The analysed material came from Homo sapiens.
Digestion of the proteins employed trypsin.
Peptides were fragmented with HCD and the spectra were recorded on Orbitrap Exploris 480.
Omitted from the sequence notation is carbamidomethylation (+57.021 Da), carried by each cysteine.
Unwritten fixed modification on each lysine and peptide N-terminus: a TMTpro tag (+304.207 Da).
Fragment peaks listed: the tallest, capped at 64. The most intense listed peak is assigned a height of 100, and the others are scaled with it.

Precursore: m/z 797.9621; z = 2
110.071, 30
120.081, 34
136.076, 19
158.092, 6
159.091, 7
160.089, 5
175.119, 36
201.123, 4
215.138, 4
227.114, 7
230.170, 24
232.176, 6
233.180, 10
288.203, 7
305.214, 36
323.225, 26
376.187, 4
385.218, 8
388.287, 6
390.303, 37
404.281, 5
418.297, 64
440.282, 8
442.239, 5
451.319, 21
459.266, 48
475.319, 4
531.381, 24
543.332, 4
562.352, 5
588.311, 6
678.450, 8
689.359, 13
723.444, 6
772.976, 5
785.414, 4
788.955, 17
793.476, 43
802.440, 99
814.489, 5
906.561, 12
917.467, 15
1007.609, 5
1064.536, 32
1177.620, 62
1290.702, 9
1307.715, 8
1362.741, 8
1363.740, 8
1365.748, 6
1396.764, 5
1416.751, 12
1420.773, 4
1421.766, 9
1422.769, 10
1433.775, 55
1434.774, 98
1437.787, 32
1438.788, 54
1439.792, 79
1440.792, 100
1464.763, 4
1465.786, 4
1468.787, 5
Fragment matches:
| m/z | ion |
|---|---|
| 175.119 | y1 +R |
| 288.203 | y2 +L |
| 459.266 | y4 +GN |
| 588.311 | y5 +E |
| 689.359 | y6 +T |
| 802.440 | y7 +I |
| 917.467 | y8 +D |
| 1064.536 | y9 +F |
| 1177.620 | y10 +I |
| 418.297 | b1 +I |
| 531.381 | b2 +I |
| 678.450 | b3 +F |
| 793.476 | b4 +D |
| 906.561 | b5 +I |
| 1007.609 | b6 +T |
| 1307.715 | b9 +EGN |
| 158.092 | y1-NH3 |
| 385.218 | y3-NH3 |
| 442.239 | y4-NH3 |
| 785.414 | y7-NH3 |
| 390.303 | a1 |
| 788.955 | precursor-H2O²⁺ |
| 215.138 | IT internal |
| 376.187 | IFD internal |
| 120.081 | Imm-F |
| 305.214 | cleaved tag |
Shortlist:
  IIFDITEGNLR [very high]
Error: +2.9 ppm | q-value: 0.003 | Protein: Fibulin-1 (FBLN1, P23142) | Position in protein: 632-642 | Organism: Homo sapiens | Observed mass: 1593.910 Da | Termini: one end was not made by the enzyme | Order taken from the database: G8-N9